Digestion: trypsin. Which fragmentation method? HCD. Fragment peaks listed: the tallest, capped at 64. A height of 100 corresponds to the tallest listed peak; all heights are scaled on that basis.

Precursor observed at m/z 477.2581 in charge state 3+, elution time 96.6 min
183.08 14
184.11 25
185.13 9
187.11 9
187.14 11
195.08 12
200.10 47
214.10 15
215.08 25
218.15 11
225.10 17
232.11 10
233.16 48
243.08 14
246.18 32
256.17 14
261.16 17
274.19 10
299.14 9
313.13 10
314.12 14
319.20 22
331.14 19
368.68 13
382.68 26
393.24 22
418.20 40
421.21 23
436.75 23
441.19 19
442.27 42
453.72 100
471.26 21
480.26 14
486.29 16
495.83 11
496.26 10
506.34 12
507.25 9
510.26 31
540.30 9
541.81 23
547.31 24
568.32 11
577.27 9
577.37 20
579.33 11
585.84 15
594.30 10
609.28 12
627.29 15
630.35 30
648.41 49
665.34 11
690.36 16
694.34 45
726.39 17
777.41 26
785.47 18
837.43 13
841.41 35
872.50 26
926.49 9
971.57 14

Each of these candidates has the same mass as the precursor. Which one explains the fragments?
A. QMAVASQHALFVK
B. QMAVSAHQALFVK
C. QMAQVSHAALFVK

C

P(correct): 0.99
Ions assigned:
246.18	y2+
506.34	y4+
577.37	y5+
648.41	y6+
785.47	y7+
393.24	y7++
872.50	y8+
436.75	y8++
971.57	y9+
486.29	y9++
585.84	y11++
331.14	b3+
541.81	y10-NH3++
243.08	b2-NH3+
313.13	b3-H2O+
314.12	b3-NH3+
441.19	b4-H2O+
627.29	b6-H2O+
382.68	b7-H2O++
418.20	b8-H2O++
453.72	b9-H2O++
510.26	b10-H2O++
232.11	a2+
471.26	precursor-H2O+++
185.13	int. AL
187.11	int. VS
200.10	int. AQ
225.10	int. SH
233.16	int. LF-CO
256.17	int. AAL
261.16	int. LF